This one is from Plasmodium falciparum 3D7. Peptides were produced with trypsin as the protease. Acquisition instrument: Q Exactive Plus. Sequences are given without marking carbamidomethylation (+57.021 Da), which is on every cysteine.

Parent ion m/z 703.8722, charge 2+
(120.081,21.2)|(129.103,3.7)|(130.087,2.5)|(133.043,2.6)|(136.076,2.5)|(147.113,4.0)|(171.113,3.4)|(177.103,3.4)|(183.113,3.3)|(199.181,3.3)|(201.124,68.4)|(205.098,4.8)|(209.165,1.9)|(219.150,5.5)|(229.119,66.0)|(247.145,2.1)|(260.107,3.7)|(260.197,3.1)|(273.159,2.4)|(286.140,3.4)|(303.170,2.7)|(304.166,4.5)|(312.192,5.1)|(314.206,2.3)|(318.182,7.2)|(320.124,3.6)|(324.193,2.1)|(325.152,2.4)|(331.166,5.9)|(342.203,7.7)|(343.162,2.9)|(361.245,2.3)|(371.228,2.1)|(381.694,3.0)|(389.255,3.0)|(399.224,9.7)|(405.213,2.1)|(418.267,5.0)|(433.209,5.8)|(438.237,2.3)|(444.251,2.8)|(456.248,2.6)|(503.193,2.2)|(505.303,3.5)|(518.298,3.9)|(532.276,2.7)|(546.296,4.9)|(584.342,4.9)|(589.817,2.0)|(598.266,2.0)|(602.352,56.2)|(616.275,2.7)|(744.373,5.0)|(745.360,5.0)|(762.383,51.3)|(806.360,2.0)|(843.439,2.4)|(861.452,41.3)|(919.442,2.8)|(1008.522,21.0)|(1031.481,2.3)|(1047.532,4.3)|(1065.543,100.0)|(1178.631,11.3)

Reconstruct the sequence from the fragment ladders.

The precursor ion at m/z 703.8722 carries charge 2+, so its neutral mass is 1405.730 Da.

y ladder (C-terminus first), start = water + proton (19.018):
y1 147.113: +128.095 = K
y2 260.197: +113.084 = L/I
y3 361.245: +101.048 = T
y4 418.267: +57.022 = G
y5 505.303: +87.036 = S
y6 602.352: +97.049 = P
y7 762.383: +160.031 = C(+57.02)
y8 861.452: +99.069 = V
y9 1008.522: +147.070 = F
y10 1065.543: +57.021 = G
y11 1178.631: +113.088 = L/I
End of the y ladder to MH+: 228.11 = a gap that could be D + L/I, or E + V, or M + P

b series | from N-terminus | start H+ (1.007):
b2 229.119: +228.112 = a gap that could be D + L/I, or E + V, or M + P
b3 342.203: +113.084 = L/I
b4 399.224: +57.021 = G
b5 546.296: +147.072 = F

The steps fix [228.112 Da]LGFVCPSGTLK, where a mass stands for residues that they leave open. L = Leu or Ile.

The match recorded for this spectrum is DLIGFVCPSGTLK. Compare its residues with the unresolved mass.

DL accounts for the 228.112 gap (calc. 228.111).
Peptide mass: 1405.728 Da (calculated).

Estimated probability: 0.99
Fragment matches: y1 +K 147.113; y2 +L 260.197; y3 +T 361.245; y4 +G 418.267; y5 +S 505.303; y6 +P 602.352; y7 +C 762.383; y7(2+) 381.694; y8 +V 861.452; y9 +F 1008.522; y10 +G 1065.543; y11 +I 1178.631; y11(2+) 589.817; b2 +DL 229.119; b3 +I 342.203; b4 +G 399.224; b5 +F 546.296; y1-H2O 129.103; y1-NH3 130.087; y6-H2O 584.342; y7-H2O 744.373; y7-NH3 745.360; y8-H2O 843.439; y10-H2O 1047.532; b3-H2O 324.193; a2 201.124; a3 314.206; a4 371.228; a5 518.298; internal IG 171.113; internal GF-CO 177.103; internal GF 205.098; internal FV-CO 219.150; internal FV 247.145; internal VC 260.107; internal GFV 304.166; internal IGF 318.182; internal PSGT 343.162; internal PSGTL 456.248; Imm-F 120.081; Imm-C(cam) 133.043